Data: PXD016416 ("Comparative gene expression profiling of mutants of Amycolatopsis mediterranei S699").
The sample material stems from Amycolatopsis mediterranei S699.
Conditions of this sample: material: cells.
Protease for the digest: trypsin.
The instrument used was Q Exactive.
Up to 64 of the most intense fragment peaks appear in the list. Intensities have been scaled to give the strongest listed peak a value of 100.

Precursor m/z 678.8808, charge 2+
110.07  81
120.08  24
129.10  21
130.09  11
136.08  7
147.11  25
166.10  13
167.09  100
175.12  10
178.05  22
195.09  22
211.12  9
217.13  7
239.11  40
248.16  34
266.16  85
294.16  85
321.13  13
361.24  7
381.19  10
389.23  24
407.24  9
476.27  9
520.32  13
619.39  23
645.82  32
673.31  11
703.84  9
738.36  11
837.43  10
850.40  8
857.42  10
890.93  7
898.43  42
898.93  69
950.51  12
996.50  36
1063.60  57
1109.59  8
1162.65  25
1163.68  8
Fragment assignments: 147.11 [y1] | 248.16 [y2] | 361.24 [y3] | 476.27 [y4] | 738.36 [y6] | 837.43 [y7] | 950.51 [y8] | 1063.60 [y9] | 1162.65 [y10] | 294.16 [b2] | 407.24 [b3] | 520.32 [b4] | 619.39 [b5] | 996.50 [b8] | 1109.59 [b9] | 129.10 [y1-H2O] | 130.09 [y1-NH3] | 389.23 [b3-H2O] | 167.09 [a1] | 266.16 [a2] | 110.07 [immonium H] | 120.08 [immonium F]
Top hit: H(cam)VLIVFDDLTK
Posterior probability: 0.75
Other candidates: (cam)-HVLIVFDDLTK [0.10]
Source protein: ATP synthase subunit alpha (atpA, A0A9R0P570)
Taxon: Amycolatopsis mediterranei
Observed mass: 1355.747 Da